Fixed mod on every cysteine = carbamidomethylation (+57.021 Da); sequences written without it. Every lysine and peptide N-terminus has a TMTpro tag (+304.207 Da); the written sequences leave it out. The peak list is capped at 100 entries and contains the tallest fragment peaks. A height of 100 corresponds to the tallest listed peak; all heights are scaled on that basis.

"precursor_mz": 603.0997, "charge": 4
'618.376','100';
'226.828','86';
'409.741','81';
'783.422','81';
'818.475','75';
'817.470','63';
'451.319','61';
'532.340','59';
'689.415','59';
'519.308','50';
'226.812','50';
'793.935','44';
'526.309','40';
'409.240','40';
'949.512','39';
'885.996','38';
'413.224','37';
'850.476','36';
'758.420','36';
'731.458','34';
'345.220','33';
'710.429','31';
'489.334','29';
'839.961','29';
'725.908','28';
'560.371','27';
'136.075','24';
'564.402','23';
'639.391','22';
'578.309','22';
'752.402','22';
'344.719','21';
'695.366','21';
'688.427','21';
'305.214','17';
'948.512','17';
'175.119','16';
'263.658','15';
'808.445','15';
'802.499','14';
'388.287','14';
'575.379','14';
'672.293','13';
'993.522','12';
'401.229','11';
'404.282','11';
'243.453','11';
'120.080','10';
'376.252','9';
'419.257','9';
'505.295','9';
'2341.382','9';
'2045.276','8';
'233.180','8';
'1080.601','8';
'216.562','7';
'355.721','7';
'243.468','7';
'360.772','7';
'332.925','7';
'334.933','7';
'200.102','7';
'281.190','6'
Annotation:
* 175.119 = y1
* 263.658 = y4++
* 305.214 = cleaved tag
* 355.721 = y6++
* 404.282 = b1
* 413.224 = y3
* 505.295 = y9++
* 519.308 = b2
* 526.309 = y4
* 618.376 = b3
* 639.391 = y5
* 710.429 = y6
* 725.908 = y13++
* 731.458 = b4
* 758.420 = b11++
* 783.422 = y14++
* 793.935 = b12++
* 839.961 = y15++
* 850.476 = b13++
* 885.996 = b14++
Best candidate: VDVLIN(deam)GERVDALALITHR (confidence 0.99)
Order taken from the database: G7-V10, T17-H18

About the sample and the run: Digestion was done with trypsin. Acquisition instrument: Orbitrap Fusion Lumos.